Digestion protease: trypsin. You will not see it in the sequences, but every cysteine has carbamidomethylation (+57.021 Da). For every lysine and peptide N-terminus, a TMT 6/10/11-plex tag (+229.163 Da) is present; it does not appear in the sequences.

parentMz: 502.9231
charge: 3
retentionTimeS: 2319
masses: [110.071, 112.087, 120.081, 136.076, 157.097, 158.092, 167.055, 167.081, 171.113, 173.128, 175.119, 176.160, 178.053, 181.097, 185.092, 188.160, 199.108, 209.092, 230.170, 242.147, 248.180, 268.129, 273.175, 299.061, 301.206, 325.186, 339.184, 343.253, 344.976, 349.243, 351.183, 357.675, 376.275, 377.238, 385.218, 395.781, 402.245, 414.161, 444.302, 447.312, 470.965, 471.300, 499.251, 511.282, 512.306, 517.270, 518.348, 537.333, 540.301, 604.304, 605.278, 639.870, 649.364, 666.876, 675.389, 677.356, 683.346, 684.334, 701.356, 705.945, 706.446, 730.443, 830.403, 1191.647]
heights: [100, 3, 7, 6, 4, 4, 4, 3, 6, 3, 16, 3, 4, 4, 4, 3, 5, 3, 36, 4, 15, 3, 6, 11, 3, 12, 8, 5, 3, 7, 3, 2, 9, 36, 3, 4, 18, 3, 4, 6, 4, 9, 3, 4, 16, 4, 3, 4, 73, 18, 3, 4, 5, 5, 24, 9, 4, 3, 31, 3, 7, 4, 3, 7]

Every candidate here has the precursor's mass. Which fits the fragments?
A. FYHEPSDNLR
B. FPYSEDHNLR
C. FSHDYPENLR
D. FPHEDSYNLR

Pick A, FYHEPSDNLR. Matching b and y ions: 11 for A, 3 for B, 3 for C and 3 for D.

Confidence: confident, 99%
Fragment matches:
- 110.07: immonium H
- 540.30: b2
- 230.17: cleaved tag
- 377.24: b1
- 701.36: y6
- 402.25: y3
- 604.30: y5
- 512.31: a2
- 175.12: y1
- 677.36: b3
- 339.18: b3++
- 349.24: a1
- 120.08: immonium F
- 136.08: immonium Y
- 649.36: a3
- 517.27: y4
- 185.09: internal-PS
- 158.09: y1-NH3
- 157.10: internal-PS-CO
- 683.35: y6-H2O
- 112.09: immonium R-NH3
- 385.22: y3-NH3
- 167.08: internal-PS-H2O
- 351.18: y6++
- 414.16: internal-PSDN
- 830.40: y7
- 684.33: y6-NH3